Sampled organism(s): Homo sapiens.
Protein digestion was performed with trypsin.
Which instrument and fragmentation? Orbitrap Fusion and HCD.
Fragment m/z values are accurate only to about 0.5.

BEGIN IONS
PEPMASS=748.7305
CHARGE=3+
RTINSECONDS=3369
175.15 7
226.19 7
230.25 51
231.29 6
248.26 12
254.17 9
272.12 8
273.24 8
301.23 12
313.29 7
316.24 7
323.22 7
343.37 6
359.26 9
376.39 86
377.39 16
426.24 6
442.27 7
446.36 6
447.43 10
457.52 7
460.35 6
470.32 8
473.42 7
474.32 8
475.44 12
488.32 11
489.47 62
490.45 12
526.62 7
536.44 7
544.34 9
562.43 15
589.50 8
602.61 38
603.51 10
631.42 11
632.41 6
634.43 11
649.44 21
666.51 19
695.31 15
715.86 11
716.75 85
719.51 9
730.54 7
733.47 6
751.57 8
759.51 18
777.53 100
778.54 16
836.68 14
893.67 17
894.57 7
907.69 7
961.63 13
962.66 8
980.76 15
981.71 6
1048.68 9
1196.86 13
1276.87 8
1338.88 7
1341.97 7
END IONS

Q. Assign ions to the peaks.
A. 376.39 = y1 | 489.47 = y2 | 602.61 = y3 | 836.68 = y5 | 893.67 = y6 | 980.76 = y7 | 1196.86 = y9 | 301.23 = b1 | 475.44 = b3 | 562.43 = b4 | 649.44 = b5 | 777.53 = b6 | 961.63 = b8 | 1048.68 = b9 | 544.34 = b4-H2O | 631.42 = b5-H2O | 759.51 = b6-H2O | 273.24 = a1 | 447.43 = a3 or y6++ | 377.39 = y1 isotope | 490.45 = y2 isotope | 603.51 = y3 isotope | 778.54 = b6 isotope | 894.57 = y6 isotope | 981.71 = y7 isotope

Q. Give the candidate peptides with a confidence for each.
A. [+229.1629]-ASSSSQPSSSESGSFLLK[+229.1629]
Estimated confidence: 0.99

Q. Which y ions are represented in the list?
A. y1, y2, y3, y5, y6, y7 and y9.

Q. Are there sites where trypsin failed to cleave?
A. Zero missed sites.

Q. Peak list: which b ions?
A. b1, b3, b4, b5, b6, b8 and b9.

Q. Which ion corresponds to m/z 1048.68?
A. Assignment for m/z 1048.68: b9, i.e. the first 9 residues (ASSSSQPSS), charge 1+.